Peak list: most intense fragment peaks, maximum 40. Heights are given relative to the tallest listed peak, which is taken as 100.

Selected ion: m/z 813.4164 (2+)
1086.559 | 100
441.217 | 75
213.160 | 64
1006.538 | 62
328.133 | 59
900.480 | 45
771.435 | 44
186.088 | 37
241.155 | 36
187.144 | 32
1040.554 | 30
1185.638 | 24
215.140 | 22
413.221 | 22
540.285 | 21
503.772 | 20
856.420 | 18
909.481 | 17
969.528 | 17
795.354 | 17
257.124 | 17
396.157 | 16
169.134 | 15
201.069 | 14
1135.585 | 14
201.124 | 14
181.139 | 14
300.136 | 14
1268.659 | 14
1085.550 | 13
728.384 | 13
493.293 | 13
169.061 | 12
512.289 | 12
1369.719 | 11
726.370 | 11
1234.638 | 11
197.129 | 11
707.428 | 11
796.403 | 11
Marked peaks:
728.384,y6+
856.420,y7+ +Q
969.528,y8+ +I
1040.554,y9+ +A
1268.659,y11+ +DI
1369.719,y12+ +T
186.088,b2+ +GQ
257.124,b3+ +A
169.061,b2-NH3+
Rank 1: GQATDIAIQAEEIMK[+8.0142] (secure, 99%)
PTMs: a heavy SILAC label on K15 | Share of listed intensity explained: 17% | Bond coverage: 7 of 14 | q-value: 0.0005 | From protein: ATP-dependent Clp protease proteolytic subunit, mitochondrial (CLPP, Q16740) | Position in protein: 186-200 | Precursor neutral mass: 1624.818 Da

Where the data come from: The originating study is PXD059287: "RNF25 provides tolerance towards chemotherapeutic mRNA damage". Source species: Homo sapiens. Recorded for this sample: strain: HAP1; material: cells; dose: 5 µM; time: 4 hours; extract: diGly (ubiquitin remnant) peptide enrichment. Digestion of the proteins employed trypsin. The peptide ions were fragmented by HCD; the mass spectrometer was Q Exactive Plus.